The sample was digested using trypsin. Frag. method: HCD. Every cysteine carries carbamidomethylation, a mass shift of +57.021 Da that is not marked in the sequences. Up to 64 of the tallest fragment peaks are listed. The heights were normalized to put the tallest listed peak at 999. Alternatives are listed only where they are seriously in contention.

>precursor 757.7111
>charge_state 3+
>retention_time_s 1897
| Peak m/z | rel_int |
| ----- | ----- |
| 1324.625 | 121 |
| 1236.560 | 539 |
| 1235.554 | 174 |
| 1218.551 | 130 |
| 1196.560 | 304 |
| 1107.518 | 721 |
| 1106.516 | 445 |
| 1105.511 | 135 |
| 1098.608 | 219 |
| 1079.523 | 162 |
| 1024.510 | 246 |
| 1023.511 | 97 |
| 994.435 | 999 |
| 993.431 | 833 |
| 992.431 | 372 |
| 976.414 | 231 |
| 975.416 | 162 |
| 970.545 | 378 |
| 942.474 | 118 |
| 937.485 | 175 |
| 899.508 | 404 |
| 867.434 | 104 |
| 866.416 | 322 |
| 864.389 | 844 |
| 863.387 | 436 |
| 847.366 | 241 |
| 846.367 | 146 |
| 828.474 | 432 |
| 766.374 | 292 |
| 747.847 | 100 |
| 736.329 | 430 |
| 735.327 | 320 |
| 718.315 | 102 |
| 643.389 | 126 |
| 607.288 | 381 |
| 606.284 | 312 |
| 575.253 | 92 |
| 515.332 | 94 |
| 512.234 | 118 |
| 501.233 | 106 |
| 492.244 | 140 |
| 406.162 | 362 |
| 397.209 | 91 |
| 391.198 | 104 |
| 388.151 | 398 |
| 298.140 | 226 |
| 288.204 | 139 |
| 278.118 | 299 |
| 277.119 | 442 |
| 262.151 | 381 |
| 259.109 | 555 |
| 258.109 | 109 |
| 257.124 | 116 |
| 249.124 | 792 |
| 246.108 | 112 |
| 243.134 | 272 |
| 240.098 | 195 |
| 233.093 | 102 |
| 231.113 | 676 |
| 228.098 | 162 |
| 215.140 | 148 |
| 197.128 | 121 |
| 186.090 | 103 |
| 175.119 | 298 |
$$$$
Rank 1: YNPAEVDQQQQAAGQQQVIR
Confidence: 90%
Next best: none found
Modified residues: none; Chemical formula: C95H151N31O34; Error: +3.3 ppm; Backbone bonds with an ion: 10 of 19; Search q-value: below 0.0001; Order not shown by the fragments: Y1-N2, P3-E5, V6-Q10, G14-Q15, Q17-V18
Annotated peaks:
175.12,y(1)
278.12,b(2)
288.20,y(2)
515.33,y(4)
575.25,b(5)
643.39,y(5)
828.47,y(7)
899.51,y(8)
970.55,y(9)
1098.61,y(10)